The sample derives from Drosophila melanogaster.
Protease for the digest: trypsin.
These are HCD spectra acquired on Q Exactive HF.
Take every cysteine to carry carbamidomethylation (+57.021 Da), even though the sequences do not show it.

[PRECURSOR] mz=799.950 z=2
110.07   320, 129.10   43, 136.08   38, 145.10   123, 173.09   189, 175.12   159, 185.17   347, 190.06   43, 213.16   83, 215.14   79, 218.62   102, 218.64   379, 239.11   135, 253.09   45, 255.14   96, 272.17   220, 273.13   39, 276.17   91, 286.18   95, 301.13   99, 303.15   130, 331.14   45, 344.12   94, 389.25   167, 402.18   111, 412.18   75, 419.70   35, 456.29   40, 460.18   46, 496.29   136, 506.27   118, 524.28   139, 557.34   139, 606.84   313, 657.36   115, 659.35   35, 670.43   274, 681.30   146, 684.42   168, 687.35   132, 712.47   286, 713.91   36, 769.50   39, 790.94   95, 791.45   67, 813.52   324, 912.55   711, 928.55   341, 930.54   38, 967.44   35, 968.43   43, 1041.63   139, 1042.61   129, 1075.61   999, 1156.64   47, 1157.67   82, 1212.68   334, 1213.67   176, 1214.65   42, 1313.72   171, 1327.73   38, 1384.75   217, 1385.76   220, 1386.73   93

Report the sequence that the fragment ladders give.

Precursor m/z 799.950, charge 2+, neutral mass 1597.885 Da.

y ions in order from the C-terminus, measured from water plus a proton (19.018):
y1 175.12: +156.10 = R
y2 272.17: +97.05 = P
y4 456.29: +184.12 = perhaps A + L/I (order unknown)
y5 557.34: +101.05 = T
y6 670.43: +113.09 = L/I
y8 912.55: +242.12 = perhaps E + L/I, or K + N, or N + Q (order unknown)
y9 1075.61: +163.06 = Y
y10 1212.68: +137.07 = H
y11 1313.72: +101.04 = T
What is left from the last y ion to MH+: 285.17 = an unread stretch

The b-ion series, read from the N-terminus, with a start of 1.007 (one proton):
b2 173.09: +172.08 = perhaps A + T (order unknown)
b3 286.18: +113.09 = L/I
b5 524.28: +238.10 = perhaps H + T (order unknown)
b6 687.35: +163.07 = Y
b? 1214.65: +527.30 = an unread stretch
b? 1327.73: +113.08 = L/I
From: last b ion; to: whole peptide (MH+ - H2O); difference: 253.15 = perhaps P + R (order unknown)

Joining the ladders at b 1214.65 and y 456.29: 71.04 = A

Reading, N- to C-terminus: <172.08>LTHY<242.12>LTALPR (unresolved stretches are given as masses). I and L are not distinguished.

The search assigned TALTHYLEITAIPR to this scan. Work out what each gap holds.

The gap of 172.08 is TA, calculated 172.085.
The gap of 242.12 is LE, calculated 242.127.
Whole peptide: calculated 1597.883 Da, measured 1597.885.

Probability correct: 99%
Fragment annotation: H immonium = 110.07 | Y immonium = 136.08 | a2 = 145.10 | b2 = 173.09 | y1 = 175.12 | LT internal = 215.14 | TH internal = 239.11 | y2-NH3 = 255.14 | y2 = 272.17 | HY-CO internal = 273.13 | b3 = 286.18 | HY internal = 301.13 | THY internal = 402.18 | y4 = 456.29 | a5 = 496.29 | b5-H2O = 506.27 | b5 = 524.28 | y5 = 557.34 | y10^2 = 606.84 | y11^2 = 657.36 | a6 = 659.35 | y6 = 670.43 | b6 = 687.35 | y12^2 = 713.91 | p-H2O^2 = 790.94 | y8 = 912.55 | y9 = 1075.61 | y10 = 1212.68 | b11 = 1214.65 | y11 = 1313.72 | b12 = 1327.73